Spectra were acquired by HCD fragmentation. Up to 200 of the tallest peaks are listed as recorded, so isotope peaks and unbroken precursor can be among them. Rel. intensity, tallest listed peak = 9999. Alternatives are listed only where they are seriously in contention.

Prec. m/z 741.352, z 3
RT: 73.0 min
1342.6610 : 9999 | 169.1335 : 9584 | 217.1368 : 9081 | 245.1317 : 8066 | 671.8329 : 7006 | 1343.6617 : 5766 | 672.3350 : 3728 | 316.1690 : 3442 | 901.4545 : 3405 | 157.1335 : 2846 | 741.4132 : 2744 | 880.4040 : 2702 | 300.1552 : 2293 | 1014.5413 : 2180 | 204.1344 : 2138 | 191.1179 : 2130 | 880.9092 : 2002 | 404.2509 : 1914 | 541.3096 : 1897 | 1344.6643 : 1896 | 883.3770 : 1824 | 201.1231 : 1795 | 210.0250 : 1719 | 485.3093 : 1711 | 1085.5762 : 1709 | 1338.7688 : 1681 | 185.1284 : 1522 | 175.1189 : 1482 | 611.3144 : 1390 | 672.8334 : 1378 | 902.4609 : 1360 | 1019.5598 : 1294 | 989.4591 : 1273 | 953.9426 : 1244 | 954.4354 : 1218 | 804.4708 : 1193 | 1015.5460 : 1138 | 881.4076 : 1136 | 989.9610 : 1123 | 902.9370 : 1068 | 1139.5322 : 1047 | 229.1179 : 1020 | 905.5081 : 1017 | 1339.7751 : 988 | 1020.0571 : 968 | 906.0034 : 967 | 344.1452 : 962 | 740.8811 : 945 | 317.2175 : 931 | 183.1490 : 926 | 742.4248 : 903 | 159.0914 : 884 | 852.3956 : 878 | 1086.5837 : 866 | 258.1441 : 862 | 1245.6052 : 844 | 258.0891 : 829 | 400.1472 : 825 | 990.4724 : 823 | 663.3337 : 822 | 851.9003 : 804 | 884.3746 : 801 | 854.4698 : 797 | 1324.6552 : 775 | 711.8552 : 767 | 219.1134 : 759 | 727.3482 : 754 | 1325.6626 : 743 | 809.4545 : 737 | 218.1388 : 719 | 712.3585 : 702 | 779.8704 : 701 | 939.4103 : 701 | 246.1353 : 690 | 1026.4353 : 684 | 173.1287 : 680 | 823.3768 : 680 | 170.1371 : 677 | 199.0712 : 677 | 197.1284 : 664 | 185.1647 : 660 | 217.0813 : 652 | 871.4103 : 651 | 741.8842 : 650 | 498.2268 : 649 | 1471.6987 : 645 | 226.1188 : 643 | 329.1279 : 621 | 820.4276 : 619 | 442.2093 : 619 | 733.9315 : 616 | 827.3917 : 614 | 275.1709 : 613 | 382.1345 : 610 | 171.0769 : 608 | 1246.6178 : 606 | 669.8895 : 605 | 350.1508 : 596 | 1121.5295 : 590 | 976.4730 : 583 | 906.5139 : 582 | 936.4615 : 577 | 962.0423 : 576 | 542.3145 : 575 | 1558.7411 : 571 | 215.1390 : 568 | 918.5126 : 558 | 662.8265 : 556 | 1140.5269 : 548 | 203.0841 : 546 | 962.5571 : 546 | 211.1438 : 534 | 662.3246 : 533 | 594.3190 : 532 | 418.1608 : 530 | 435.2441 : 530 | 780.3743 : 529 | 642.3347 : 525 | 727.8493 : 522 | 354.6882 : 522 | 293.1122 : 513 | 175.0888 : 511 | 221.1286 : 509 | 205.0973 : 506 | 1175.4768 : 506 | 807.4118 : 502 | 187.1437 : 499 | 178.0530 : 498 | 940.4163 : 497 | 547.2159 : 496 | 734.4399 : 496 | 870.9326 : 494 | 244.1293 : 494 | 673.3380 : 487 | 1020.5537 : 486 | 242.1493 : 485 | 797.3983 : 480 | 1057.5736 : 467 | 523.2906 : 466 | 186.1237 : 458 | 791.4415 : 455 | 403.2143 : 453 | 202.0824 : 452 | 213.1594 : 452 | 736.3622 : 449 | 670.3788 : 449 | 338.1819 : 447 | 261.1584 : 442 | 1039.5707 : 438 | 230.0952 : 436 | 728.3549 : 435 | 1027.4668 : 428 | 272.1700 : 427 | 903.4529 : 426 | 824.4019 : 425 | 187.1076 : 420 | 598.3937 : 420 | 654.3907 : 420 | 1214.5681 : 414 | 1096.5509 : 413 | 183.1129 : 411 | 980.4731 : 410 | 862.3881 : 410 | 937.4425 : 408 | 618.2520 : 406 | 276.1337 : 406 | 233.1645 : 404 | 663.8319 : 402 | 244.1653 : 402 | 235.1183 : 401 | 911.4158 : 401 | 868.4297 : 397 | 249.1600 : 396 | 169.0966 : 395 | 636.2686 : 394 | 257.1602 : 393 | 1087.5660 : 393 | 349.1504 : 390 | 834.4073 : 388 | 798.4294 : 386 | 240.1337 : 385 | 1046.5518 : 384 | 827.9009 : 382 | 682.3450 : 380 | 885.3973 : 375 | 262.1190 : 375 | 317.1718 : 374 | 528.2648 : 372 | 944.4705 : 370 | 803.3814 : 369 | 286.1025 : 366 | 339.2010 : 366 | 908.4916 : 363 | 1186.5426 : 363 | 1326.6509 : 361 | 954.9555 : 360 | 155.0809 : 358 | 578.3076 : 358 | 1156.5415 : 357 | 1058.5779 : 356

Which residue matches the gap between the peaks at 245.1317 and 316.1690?
Taking the difference yields 71.0373, in agreement with alanine (A), residue mass 71.0371.

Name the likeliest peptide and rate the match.
* LMAFGGSSEPC[+57.0215]ALC[+57.0215]SLHSIGK | 99%

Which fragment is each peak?
204.1344 y2; 317.2175 y3; 404.2509 y4; 541.3096 y5; 654.3907 y6; 901.4545 y8; 1014.5413 y9; 1085.5762 y10; 1245.6052 y11; 1342.6610 y12; 671.8329 y12++; 1471.6987 y13; 736.3622 y13++; 1558.7411 y14; 779.8704 y14++; 851.9003 y16++; 953.9426 y18++; 989.4591 y19++; 245.1317 b2; 316.1690 b3; 186.1237 y2-H2O; 187.1076 y2-NH3; 1324.6552 y12-H2O; 662.8265 y12-H2O++; 727.3482 y13-H2O++; 871.4103 y17-H2O++; 217.1368 a2; 157.1335 internal AL-CO; 173.1287 internal SL-CO; 175.0888 internal MA-CO; 183.1129 internal SL-H2O; 185.1284 internal AL; 191.1179 internal AF-CO; 199.0712 internal SE-H2O; 201.1231 internal SL; 202.0824 internal GGS; 203.0841 internal MA; 205.0973 internal FG; 217.0813 internal SE; 219.1134 internal AF; 230.0952 internal PC[+57.0215]-CO; 240.1337 internal SIG-H2O; 258.0891 internal PC[+57.0215]; 258.1441 internal SIG; 262.1190 internal FGG; 276.1337 internal AFG; 329.1279 internal PC[+57.0215]A; 338.1819 internal SLH; 349.1504 internal FGGS; 350.1508 internal MAF; 442.2093 internal PC[+57.0215]AL; 218.1388 a2 isotope; 246.1353 b2 isotope; 317.1718 b3 isotope; 542.3145 y5 isotope; 663.3337 y12-H2O++ isotope; 663.8319 y12-H2O++ 2nd isotope; 672.3350 y12++ isotope; 672.8334 y12++ 2nd isotope; 673.3380 y12++ 3rd isotope; 727.8493 y13-H2O++ isotope; 728.3549 y13-H2O++ 2nd isotope; 780.3743 y14++ isotope; 852.3956 y16++ isotope; 902.4609 y8 isotope; 989.9610 y19++ isotope; 1015.5460 y9 isotope; 1086.5837 y10 isotope; 1246.6178 y11 isotope; 1325.6626 y12-H2O isotope; 1343.6617 y12 isotope; 1344.6643 y12 2nd isotope

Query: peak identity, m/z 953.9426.
The peak at m/z 953.9426 is the ion y18++, which here means the last 18 residues (FGGSSEPCALCSLHSIGK), charge 2+.

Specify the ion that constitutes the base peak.
The annotation at m/z 1342.6610 is y12, which stands for the last 12 residues (PCALCSLHSIGK), charge 1+.

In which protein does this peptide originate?
Macrophage migration inhibitory factor (MIF, P14174), residues 47 to 67.